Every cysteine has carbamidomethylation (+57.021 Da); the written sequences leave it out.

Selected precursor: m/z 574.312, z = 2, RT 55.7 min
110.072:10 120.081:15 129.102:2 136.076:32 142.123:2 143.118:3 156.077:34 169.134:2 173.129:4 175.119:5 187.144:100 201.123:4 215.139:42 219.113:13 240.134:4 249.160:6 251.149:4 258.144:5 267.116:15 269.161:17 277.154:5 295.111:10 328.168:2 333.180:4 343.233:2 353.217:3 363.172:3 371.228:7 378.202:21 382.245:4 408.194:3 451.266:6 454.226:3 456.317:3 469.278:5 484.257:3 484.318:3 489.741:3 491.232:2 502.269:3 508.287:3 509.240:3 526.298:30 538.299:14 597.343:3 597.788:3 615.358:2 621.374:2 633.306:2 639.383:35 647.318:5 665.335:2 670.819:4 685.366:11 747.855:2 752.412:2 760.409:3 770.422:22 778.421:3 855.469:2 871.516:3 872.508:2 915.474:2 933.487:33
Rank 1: TLYMLGSLLH, 0.99
Elemental formula: C53H86N12O14S
Bond coverage: 8 of 9
Protein match: Apelin receptor (APLNR, P35414)
Location: 269-278
Taxon: Homo sapiens
Measured neutral mass: 1146.609 Da
Residues the ladder does not order: T1-L2
Peak labels: 187.144 is a2 | 215.139 is b2 | 639.383 is y6 | 156.077 is y1 | 933.487 is y8 | 136.076 is Imm-Y | 526.298 is y5 | 770.422 is y7 | 378.202 is b3 | 269.161 is y2 | 267.116 is int. YM-CO | 110.072 is Imm-H | 295.111 is int. YM | 371.228 is int. LGSL | 451.266 is y4-H2O | 249.160 is int. LY-CO | 258.144 is int. LGS | 469.278 is y4 | 277.154 is int. LY | 382.245 is y3 | 240.134 is int. LGS-H2O | 173.129 is int. SL-CO | 201.123 is int. SL | 251.149 is y2-H2O | 508.287 is y5-H2O | 408.194 is int. LYM | 509.240 is b4 | 491.232 is b4-H2O | 752.412 is y7-H2O | 915.474 is y8-H2O | 621.374 is y6-H2O

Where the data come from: This sample is of Homo sapiens origin. Fragmentation mode: HCD.